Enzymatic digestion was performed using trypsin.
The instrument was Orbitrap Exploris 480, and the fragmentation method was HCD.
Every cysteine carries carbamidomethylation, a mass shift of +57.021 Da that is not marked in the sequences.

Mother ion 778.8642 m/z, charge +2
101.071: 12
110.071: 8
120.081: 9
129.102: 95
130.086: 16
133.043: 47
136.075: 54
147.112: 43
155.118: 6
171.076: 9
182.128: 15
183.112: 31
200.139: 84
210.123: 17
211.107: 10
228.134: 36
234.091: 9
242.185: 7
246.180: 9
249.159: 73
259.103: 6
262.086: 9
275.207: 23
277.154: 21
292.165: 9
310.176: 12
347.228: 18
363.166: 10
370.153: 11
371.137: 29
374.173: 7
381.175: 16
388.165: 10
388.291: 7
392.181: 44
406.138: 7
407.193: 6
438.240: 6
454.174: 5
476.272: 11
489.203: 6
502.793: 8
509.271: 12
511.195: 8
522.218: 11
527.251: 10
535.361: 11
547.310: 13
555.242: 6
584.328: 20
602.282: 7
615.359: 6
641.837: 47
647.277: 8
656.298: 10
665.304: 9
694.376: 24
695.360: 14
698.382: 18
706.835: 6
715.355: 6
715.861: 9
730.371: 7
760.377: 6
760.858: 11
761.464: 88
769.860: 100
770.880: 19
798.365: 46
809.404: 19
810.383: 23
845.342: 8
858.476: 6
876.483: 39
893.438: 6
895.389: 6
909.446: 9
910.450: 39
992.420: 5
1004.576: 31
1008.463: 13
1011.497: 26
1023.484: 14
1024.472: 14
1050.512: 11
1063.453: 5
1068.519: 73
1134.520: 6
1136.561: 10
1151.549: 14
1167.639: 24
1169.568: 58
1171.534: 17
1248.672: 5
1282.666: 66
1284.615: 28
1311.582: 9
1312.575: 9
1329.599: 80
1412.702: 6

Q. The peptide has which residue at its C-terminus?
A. K = lysine.

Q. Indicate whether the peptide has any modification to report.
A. No, nothing to report.

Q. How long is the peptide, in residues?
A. Residue count: 14.

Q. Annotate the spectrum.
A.
101.071 a1
120.081 F immonium
129.102 y1-H2O
130.086 y1-NH3
133.043 C(cam) immonium
147.112 y1
200.139 a2
210.123 b2-H2O
211.107 b2-NH3
228.134 b2
234.091 int CT-CO
246.180 y2
262.086 int CT
347.228 y3
370.153 b3-H2O
371.137 b3-NH3
388.165 b3
476.272 y4
547.310 y5
647.277 b6
656.298 y12-H2O 2+
665.304 y12 2+
694.376 y6
769.860 precursor-H2O 2+
809.404 y7
845.342 b8-H2O
910.450 y8
992.420 b9-H2O
1011.497 y9
1050.512 y10-H2O
1063.453 b10-H2O
1068.519 y10
1151.549 y11-H2O
1169.568 y11
1311.582 y12-H2O
1312.575 y12-NH3
1329.599 y12

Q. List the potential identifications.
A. QVCTGTTDFAETVK, 99%
Likely also present: SGNM(+15.99)QNVDWAQYK, charge 2, m/z 778.84; its peaks: b3 259.103, y2 310.176, b4 406.138, y4 509.271, y7 909.446, y8 1023.484